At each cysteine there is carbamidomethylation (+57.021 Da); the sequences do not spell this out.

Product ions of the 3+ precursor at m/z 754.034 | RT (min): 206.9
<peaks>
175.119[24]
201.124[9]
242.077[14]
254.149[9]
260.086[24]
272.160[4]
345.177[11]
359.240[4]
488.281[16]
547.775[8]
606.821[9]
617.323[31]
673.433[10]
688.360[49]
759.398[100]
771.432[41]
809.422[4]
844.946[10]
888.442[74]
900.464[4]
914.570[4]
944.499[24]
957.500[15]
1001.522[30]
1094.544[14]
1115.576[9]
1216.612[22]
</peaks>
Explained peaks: {"175.119": "y1", "359.240": "y3", "488.281": "y4", "617.323": "y5", "688.360": "y6", "759.398": "y7", "888.442": "y8", "1001.522": "y9", "1216.612": "y11", "260.086": "b3", "242.077": "b3-H2O"}
Best match: GSDIEETALQTNLEAAEEIAR, probability 99%
Mods: none
Intensity explained: 68%
Bonds covered: 10 of 20
Protein: Ribonuclease E (rne, Q88LM4)
Organism: Pseudomonas putida
Precursor neutral mass: 2259.080 Da

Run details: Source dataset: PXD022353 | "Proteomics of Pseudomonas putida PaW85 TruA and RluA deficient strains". The material is from Pseudomonas putida KT2440. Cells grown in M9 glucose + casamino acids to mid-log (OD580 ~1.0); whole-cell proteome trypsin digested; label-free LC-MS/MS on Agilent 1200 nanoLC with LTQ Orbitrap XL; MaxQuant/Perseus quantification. Recorded for this sample: strain: PaW85 (KT2440 isogenic); material: whole cells; genotype: truA deletion; medium: M9 glucose + casamino acids; time: mid-log phase. Peptides were generated by digestion with trypsin. Instrument: LTQ Orbitrap XL.